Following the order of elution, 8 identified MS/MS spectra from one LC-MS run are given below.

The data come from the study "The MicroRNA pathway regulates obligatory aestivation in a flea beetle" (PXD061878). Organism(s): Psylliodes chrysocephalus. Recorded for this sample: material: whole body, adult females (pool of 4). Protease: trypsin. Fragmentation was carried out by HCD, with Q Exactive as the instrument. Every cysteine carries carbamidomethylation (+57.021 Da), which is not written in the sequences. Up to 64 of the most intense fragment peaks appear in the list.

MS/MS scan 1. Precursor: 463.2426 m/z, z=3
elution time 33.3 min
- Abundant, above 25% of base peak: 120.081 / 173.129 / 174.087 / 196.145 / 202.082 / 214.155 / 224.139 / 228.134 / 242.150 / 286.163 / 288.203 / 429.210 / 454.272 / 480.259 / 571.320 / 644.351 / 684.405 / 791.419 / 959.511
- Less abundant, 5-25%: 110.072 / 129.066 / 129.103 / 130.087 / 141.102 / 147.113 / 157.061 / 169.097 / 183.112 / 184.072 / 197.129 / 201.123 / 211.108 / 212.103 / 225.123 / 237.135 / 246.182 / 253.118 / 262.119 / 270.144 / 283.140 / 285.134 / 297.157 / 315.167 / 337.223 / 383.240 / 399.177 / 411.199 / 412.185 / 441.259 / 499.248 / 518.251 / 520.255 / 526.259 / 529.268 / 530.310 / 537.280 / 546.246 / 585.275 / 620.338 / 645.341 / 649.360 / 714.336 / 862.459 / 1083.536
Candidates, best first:
* NSINPAFNFHVK (confidence 99%)
What each peak is: imm H 110.07, imm F 120.08, y1-H2O 129.10, y1-NH3 130.09, y1 147.11, a2 174.09, b2-H2O 184.07, b2 202.08, y2 246.18, NPA internal 283.14, b3-H2O 297.16, b3 315.17, y3 383.24, NFH internal 399.18, b4-H2O 411.20, b4-NH3 412.19, b4 429.21, y8²⁺ 480.26, b5 526.26, y4 530.31, y9²⁺ 537.28, FNFH internal 546.25, y5 644.35, PAFNFH internal 714.34, y6 791.42, y7 862.46, y8 959.51

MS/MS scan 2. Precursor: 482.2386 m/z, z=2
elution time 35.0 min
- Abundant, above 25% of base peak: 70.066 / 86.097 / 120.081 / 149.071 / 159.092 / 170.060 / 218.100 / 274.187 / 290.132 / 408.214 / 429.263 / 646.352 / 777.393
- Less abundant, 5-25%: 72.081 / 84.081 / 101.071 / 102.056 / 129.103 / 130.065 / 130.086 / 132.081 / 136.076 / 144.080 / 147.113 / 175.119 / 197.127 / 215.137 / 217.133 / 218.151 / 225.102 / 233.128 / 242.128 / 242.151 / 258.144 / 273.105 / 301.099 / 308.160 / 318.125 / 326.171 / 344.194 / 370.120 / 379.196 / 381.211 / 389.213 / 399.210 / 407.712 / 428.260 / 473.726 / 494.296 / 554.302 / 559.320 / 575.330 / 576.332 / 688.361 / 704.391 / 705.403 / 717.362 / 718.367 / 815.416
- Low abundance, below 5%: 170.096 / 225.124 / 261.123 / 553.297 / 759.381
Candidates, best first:
* WMSGIDVR (confidence 99%)
What each peak is: imm V 72.08, imm L/I 86.10, imm W 159.09, y1 175.12, SGI internal 258.14, y2 274.19, a2 290.13, b2 318.13, y3 389.21, prec-NH3²⁺ 473.73, y5 559.32, y6 646.35, y7-H2O 759.38, y7 777.39

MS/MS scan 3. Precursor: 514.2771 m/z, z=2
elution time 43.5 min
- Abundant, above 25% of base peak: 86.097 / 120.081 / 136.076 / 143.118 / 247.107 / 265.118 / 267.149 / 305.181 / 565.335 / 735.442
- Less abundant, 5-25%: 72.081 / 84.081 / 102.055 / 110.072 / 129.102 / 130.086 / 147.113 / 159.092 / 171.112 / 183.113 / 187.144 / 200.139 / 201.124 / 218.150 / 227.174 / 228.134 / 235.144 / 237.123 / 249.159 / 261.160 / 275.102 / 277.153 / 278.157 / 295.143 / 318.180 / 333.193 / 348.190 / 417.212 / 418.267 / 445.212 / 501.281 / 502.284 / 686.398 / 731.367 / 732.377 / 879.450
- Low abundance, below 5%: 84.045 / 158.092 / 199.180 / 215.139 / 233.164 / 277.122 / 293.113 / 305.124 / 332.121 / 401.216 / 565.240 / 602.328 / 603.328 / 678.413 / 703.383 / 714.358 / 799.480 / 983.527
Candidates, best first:
* EYGIFLSAK (confidence 99%)
What each peak is: imm E-H2O 84.05, imm K-NH3 84.08, imm L/I 86.10, a1 102.06, imm F 120.08, y1-H2O 129.10, y1-NH3 130.09, imm Y 136.08, GI-CO internal 143.12, y1 147.11, GI internal 171.11, y2-H2O 200.14, y2-NH3 201.12, y2 218.15, IF-CO internal 233.16, IF internal 261.16, a2 265.12, b2-H2O 275.10, b2 293.11, y3 305.18, GIF internal 318.18, b3-H2O 332.12, FLS internal 348.19, y4 418.27, b4-H2O 445.21, y5 565.34, y6 678.41, y7 735.44

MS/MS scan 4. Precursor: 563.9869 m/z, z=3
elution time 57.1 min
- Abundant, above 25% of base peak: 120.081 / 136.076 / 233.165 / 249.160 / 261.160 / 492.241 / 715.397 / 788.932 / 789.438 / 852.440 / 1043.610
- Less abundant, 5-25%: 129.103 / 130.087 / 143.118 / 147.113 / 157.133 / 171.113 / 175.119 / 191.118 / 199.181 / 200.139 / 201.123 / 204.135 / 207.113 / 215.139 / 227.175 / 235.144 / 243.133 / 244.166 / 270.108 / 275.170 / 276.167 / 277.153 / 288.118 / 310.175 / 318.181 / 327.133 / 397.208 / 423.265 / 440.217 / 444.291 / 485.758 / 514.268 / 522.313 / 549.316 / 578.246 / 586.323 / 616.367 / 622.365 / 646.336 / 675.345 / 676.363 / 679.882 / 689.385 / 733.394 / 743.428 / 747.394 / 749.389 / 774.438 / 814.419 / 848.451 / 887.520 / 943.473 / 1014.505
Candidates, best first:
* IFADTVGVLKEELAGK (confidence 99%)
What each peak is: imm F 120.08, y1-H2O 129.10, y1-NH3 130.09, y1 147.11, y2 204.14, a2 233.17, b2 261.16, ADT-H2O internal 270.11, y3 275.17, ADT internal 288.12, y10²⁺ 522.31, y12²⁺ 622.37, y6 646.34, y13²⁺ 679.88, y14²⁺ 715.40, y7 774.44, y15²⁺ 788.93, y15²⁺ M+1 789.44, y8 887.52, y10 1043.61

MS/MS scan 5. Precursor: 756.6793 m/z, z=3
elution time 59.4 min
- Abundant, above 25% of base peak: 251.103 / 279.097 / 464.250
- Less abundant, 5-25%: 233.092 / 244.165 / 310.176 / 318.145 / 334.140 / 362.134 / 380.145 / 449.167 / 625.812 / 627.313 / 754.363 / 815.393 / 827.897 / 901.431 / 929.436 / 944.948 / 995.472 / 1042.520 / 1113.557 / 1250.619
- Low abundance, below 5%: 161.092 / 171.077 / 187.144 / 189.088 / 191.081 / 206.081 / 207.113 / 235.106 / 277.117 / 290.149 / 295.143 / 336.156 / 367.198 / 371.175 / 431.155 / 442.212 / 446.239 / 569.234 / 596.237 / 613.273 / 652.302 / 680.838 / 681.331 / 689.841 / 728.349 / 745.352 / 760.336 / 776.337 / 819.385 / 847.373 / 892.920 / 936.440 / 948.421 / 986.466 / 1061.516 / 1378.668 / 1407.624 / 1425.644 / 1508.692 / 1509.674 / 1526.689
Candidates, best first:
* DYTSFFEQHALNSTYPGYK (confidence 99%)
What each peak is: TS-CO internal 161.09, TS-H2O internal 171.08, TS internal 189.09, SF-CO internal 207.11, SF internal 235.11, a2 251.10, FE internal 277.12, b2 279.10, FF internal 295.14, y2 310.18, YPG internal 318.15, TSF internal 336.16, b3-H2O 362.13, y3 367.20, b3 380.15, y4-H2O 446.24, b4-H2O 449.17, y4 464.25, b9-H2O²⁺ 569.23, b5-H2O 596.24, y11²⁺ 625.81, y5 627.31, y12-H2O²⁺ 680.84, y12-NH3²⁺ 681.33, y12²⁺ 689.84, y13-H2O²⁺ 745.35, y13²⁺ 754.36, y7 815.39, y14-NH3²⁺ 819.39, y14²⁺ 827.90, y15-NH3²⁺ 892.92, y15²⁺ 901.43, y8 929.44, y16-NH3²⁺ 936.44, y16²⁺ 944.95, y17-H2O²⁺ 986.47, y17²⁺ 995.47, y9 1042.52, y10 1113.56, y11 1250.62, y12 1378.67

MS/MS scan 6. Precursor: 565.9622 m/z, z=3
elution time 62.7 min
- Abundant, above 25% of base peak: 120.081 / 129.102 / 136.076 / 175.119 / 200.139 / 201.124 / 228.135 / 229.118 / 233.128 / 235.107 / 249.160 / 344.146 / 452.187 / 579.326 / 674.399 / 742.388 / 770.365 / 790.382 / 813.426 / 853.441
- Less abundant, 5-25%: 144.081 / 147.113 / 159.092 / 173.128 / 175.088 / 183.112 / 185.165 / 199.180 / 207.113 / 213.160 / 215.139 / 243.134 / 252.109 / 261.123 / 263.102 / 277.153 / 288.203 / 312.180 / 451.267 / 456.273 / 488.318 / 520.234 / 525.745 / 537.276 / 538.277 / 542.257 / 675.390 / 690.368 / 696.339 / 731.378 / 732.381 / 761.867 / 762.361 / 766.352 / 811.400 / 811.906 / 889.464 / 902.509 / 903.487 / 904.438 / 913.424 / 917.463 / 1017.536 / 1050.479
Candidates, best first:
* IGGNAEIDIAYQYLR (confidence 99%)
What each peak is: imm Y 136.08, y1 175.12, a3 200.14, b3 228.14, y2 288.20, y3 451.27, b6 542.26, y4 579.33, y5 742.39, b8 770.37, y6 813.43

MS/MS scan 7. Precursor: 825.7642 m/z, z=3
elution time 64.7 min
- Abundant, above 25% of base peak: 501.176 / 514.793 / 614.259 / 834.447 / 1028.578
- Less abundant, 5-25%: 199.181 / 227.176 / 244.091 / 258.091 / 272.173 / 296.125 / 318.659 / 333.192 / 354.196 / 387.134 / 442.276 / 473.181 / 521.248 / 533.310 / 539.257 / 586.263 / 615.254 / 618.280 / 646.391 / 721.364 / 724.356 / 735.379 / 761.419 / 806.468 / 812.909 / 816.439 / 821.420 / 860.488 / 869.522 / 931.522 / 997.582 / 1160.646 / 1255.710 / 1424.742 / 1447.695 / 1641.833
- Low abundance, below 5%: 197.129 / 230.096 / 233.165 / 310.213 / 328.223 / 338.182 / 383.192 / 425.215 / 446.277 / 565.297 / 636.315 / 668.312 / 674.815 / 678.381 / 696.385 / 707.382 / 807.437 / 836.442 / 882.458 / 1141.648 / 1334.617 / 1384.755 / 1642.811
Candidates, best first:
* ISHSNPVVPCENLPAVDLSLWK (confidence 99%)
What each peak is: PV internal 197.13, PC-CO internal 230.10, EN internal 244.09, PC internal 258.09, b6²⁺ 318.66, y2 333.19, b3 338.18, PAVD internal 383.19, PCE internal 387.13, b4 425.22, y3 446.28, PCEN internal 501.18, y9²⁺ 514.79, b5-H2O 521.25, y4 533.31, b5 539.26, PCENL internal 614.26, b6 636.32, y5 646.39, a7 707.38, b13²⁺ 724.36, b7 735.38, y6 761.42, y14-NH3²⁺ 812.91, b8-H2O 816.44, y14²⁺ 821.42, b8 834.45, y7 860.49, y8 931.52, y9 1028.58, y11 1255.71, b12 1334.62, y12 1384.76, b13 1447.70, y14 1641.83

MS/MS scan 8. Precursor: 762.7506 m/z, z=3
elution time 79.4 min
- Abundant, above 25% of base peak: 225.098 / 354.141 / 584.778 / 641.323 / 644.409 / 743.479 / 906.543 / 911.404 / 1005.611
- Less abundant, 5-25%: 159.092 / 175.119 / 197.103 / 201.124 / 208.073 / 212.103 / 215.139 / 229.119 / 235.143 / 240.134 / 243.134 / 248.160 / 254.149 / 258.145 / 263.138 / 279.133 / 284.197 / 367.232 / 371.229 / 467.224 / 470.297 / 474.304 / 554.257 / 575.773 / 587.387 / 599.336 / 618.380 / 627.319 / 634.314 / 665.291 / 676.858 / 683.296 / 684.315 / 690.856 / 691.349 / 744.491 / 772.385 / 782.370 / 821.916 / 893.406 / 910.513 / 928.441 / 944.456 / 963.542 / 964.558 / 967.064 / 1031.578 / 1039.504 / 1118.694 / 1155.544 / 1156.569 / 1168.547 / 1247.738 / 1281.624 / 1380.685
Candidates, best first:
* SHELSEVEKELVYVGLSLVR (confidence 99%)
What each peak is: y1 175.12, a2 197.10, LS internal 201.12, EL-CO internal 215.14, b2 225.10, EV internal 229.12, VY-CO internal 235.14, EK-H2O internal 240.13, EL internal 243.13, EK internal 258.15, VY internal 263.14, b3 354.14, KEL internal 371.23, b4 467.22, KELV internal 470.30, y4 474.30, b5 554.26, b10-H2O²⁺ 575.77, b10²⁺ 584.78, y5 587.39, b11²⁺ 641.32, y6 644.41, b6-H2O 665.29, b6 683.30, b12²⁺ 690.86, y7 743.48, b13²⁺ 772.39, b7 782.37, b14²⁺ 821.92, b8-H2O 893.41, y8 906.54, y16²⁺ 910.51, b8 911.40, y17²⁺ 967.06, y9 1005.61, y18²⁺ 1031.58, b9 1039.50, y10 1118.69, b10 1168.55, y11 1247.74, b11 1281.62